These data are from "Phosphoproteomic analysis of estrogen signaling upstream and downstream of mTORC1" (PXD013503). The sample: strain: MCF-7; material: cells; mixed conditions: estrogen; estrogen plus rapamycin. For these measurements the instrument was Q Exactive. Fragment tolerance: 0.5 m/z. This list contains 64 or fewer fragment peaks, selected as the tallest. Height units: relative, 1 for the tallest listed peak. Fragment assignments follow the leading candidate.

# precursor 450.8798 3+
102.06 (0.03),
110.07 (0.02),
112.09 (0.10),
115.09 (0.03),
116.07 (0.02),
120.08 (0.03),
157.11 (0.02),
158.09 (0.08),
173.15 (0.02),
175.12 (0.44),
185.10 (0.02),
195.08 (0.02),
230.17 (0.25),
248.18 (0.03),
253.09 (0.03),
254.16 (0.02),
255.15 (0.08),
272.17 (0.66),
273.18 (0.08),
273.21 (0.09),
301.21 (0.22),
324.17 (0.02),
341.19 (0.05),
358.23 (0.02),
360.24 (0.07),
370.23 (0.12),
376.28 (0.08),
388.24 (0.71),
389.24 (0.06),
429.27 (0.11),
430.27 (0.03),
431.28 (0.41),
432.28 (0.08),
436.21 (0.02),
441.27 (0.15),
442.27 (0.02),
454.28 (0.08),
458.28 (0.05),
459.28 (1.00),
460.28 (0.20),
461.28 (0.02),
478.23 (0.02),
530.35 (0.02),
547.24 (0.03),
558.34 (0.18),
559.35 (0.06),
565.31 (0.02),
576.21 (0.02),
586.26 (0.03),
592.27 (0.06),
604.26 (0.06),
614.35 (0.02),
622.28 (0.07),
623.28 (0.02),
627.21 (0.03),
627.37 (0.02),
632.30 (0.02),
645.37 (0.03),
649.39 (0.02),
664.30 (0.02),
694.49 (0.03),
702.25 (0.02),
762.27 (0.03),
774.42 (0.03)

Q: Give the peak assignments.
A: 175.12 is y1 +R, 272.17 is y2 +P, 360.24 is y6++, 632.30 is b3 +[TMT6plex]-C[Carbamidomethyl]EL, 158.09 is y1-NH3, 255.15 is y2-NH3, 614.35 is b3-H2O

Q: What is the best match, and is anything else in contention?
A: [TMT6plex]-C[Carbamidomethyl]ELDTAC[Carbamidomethyl]PR (highly likely)